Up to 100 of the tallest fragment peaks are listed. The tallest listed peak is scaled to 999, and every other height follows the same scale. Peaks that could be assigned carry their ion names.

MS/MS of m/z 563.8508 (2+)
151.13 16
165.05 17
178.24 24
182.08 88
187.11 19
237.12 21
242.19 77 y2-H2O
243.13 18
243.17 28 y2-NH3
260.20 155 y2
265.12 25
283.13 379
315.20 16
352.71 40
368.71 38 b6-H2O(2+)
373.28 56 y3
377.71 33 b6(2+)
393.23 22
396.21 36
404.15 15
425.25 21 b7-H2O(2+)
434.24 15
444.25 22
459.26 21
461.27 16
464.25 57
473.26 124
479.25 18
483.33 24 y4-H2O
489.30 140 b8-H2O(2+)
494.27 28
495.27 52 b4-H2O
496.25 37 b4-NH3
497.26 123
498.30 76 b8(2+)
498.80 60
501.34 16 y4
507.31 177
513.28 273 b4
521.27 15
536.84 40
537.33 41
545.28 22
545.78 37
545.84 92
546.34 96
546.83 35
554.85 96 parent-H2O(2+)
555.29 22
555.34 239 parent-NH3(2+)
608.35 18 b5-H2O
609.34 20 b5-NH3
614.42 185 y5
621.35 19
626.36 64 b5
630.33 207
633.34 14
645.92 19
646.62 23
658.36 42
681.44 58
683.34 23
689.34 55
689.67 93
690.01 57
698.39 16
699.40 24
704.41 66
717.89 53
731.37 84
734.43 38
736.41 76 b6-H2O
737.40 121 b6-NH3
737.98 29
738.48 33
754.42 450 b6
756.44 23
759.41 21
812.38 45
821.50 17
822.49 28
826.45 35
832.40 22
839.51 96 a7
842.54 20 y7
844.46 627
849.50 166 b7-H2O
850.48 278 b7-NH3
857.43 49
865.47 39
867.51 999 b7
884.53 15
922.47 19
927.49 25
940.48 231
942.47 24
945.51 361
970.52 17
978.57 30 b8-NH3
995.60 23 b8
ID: QRLDLQIKL, 0.99
Modifications: none
Formula: C50H91N15O14
Intensity explained: 47%
Bonds covered: 6 of 8
Source protein: LysM and putative peptidoglycan-binding domain-containing protein 2 (LYSMD2, Q8IV50)
Position in protein: 181-189
Protein's organism: Homo sapiens
Measured neutral mass: 1125.687 Da
Order not fixed by the main ion series: Q1-R2, L3-D4
Probable second peptide in the scan: SVKEWTITY (2+), giving 182.08 -> y1, 187.11 -> b2, 283.13 -> y2, 315.20 -> b3, 396.21 -> y3, 444.25 -> b4, 497.26 -> y4, 630.33 -> b5, 683.34 -> y5, 731.37 -> b6, 812.38 -> y6, 844.46 -> b7, 940.48 -> y7, 945.51 -> b8

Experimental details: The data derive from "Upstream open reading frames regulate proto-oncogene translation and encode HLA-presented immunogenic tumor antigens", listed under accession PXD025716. The sample derives from Homo sapiens. The sample: material: CD34-enriched hematopoietic progenitor cells from mobilized blood; clinical group: benign (no hematological malignancy); extract: HLA class I peptides (W6/32 immunoaffinity); method: nano-LC-MS/MS, Orbitrap Fusion Lumos, CID, positive. The peptides were measured without protease digestion. Fragmentation = CID.